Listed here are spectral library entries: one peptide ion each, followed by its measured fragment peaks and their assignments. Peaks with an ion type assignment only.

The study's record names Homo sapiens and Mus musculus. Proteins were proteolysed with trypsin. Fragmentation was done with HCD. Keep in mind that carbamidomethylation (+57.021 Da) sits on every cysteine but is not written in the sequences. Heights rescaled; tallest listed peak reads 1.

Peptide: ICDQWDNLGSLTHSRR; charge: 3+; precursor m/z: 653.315
110.071 : 0.058 immonium H
133.043 : 0.110 immonium C(cam)
159.092 : 0.024 immonium W
175.119 : 0.132 y1
244.092 : 0.035 int. DQ
246.127 : 0.100 a2
274.122 : 0.206 b2
276.065 : 0.106 int. CD
389.148 : 0.058 b3
404.123 : 0.071 int. CDQ
457.252 : 0.069 y8^2+
513.790 : 0.037 y9^2+
562.302 : 0.022 y10-NH3^2+
570.814 : 0.387 y10^2+
615.620 : 0.039 y15^3+
619.321 : 0.030 y11-H2O^2+
619.817 : 0.031 y11-NH3^2+
628.329 : 0.288 y11^2+
639.332 : 0.025 y5-NH3
712.360 : 0.028 y12-H2O^2+
712.859 : 0.053 y12-NH3^2+
721.368 : 0.499 y12^2+
776.393 : 0.077 y13-H2O^2+
776.886 : 0.278 y13-NH3^2+
785.397 : 0.478 y13^2+
833.904 : 0.044 y14-H2O^2+
834.398 : 0.147 y14-NH3^2+
842.911 : 1.000 y14^2+
896.470 : 0.047 y8-NH3
913.922 : 0.063 y15-H2O^2+
914.415 : 0.149 y15-NH3^2+
922.927 : 0.849 y15^2+
Chance of being right: 99%